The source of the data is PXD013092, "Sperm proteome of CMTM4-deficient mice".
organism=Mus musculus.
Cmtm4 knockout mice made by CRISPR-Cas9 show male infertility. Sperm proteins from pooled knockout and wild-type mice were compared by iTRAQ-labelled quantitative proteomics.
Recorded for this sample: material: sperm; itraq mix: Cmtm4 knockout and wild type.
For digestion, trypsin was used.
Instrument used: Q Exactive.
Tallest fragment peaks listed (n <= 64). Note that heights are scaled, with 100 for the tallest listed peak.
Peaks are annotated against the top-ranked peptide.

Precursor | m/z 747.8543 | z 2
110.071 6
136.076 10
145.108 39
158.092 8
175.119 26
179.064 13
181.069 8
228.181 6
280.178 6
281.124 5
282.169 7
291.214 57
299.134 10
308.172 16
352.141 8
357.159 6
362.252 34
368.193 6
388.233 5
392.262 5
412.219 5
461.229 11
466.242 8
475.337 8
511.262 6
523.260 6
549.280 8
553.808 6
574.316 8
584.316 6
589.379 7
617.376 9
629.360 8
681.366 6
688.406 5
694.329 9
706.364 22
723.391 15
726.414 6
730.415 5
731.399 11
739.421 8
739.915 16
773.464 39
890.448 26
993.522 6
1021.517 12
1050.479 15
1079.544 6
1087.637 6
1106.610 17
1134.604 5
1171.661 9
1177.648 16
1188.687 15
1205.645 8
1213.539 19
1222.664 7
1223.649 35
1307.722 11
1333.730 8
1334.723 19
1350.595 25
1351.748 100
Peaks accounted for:
175.12 y(1) +R
523.26 y(4) +YQG
694.33 y(6) +GN
890.45 y(8) +PV
1050.48 y(9) +C(+57.02)
1213.54 y(10) +Y
282.17 b(1) +(+144.10)-H
158.09 y(1)-NH3
110.07 imm. H
136.08 imm. Y
145.11 intact tag
What it could be:
1) (+144.10)-HYC(+57.02)PVGNYQGR - very likely, 90%
PTMs: an iTRAQ 4-plex tag on the N-terminus and carbamidomethylation on C3; Formula: C62[13C]3H95N20[15N]O18S; Calculated mass: 1493.6956 Da; Explained intensity: 19%; Bonds covered: 6 of 10; Protein: Cysteine-rich secretory protein 1 (Crisp1, Q03401); Position in protein: 169-179; Organism: Mus musculus; Neutral mass: 1493.694 Da; Specificity: one end was not made by the enzyme